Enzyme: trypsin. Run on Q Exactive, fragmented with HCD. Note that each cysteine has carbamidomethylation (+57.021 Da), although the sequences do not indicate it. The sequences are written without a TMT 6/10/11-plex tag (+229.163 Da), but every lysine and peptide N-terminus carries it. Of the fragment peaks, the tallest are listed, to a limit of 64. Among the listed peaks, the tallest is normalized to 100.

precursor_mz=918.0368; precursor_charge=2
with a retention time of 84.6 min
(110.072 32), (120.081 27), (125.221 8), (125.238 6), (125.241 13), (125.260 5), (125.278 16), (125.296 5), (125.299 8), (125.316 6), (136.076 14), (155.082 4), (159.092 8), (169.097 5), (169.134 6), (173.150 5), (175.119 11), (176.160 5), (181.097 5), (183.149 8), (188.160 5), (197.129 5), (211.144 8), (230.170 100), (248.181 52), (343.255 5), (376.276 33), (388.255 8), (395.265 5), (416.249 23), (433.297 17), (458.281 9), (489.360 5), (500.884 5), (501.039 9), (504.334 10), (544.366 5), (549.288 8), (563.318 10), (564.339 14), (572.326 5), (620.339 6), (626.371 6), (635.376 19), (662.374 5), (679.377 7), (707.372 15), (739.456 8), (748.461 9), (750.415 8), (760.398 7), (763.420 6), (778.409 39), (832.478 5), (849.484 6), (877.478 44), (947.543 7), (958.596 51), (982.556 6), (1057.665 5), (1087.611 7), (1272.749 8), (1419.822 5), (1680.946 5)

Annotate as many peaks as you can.
F immonium 120.081
W immonium 159.092
int VP-CO 169.134
int PL-CO 183.149
int VP 197.129
int PL 211.144
tag ion 230.170
y1 376.276
a1 388.255
int PLIA 395.265
b1 416.249
y2 433.297
b2 563.318
y3 564.339
b3 620.339
y4 635.376
a4 679.377
b4 707.372
y5 748.461
a5 750.415
b5-H2O 760.398
b5 778.409
a6 849.484
b6 877.478
y7 958.596
y8 1057.665
b8 1087.611
y11 1272.749
y12 1419.822

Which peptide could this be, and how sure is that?
WFGSAVPLIAMGK - confident, 99%

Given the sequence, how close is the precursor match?
theoretical_mz=918.0363; error=+0.5 ppm.